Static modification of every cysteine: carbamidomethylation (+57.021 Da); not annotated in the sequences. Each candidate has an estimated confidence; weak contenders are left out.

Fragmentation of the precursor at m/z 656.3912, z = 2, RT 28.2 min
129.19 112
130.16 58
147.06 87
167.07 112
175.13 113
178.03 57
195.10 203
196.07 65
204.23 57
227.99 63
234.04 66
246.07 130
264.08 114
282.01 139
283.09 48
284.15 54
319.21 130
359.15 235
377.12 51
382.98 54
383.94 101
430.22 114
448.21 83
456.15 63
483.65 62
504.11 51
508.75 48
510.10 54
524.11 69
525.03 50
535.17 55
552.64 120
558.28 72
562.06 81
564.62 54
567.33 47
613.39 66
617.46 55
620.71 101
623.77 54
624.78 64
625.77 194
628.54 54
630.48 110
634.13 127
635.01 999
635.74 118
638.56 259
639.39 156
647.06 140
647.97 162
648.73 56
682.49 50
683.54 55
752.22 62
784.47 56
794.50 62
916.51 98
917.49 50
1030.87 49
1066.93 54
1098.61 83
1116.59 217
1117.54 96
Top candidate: (+43.01)-RIAGLKPGTEVK - very low
Assigned peaks:
147.06 y1
246.07 y2
383.94 b3
613.39 y6-NH3
630.48 y6
647.06 prec-H2O 2+
682.49 b6

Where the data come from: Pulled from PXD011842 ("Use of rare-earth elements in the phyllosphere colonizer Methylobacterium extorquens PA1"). The analysed material came from Methylorubrum extorquens PA1. Recorded for this sample: strain: PA1; material: bacterial cells. Proteins were proteolysed with trypsin. Acquisition details: instrument Orbitrap Fusion, fragmentation HCD. MS2 resolution: low (0.5 m/z tolerance).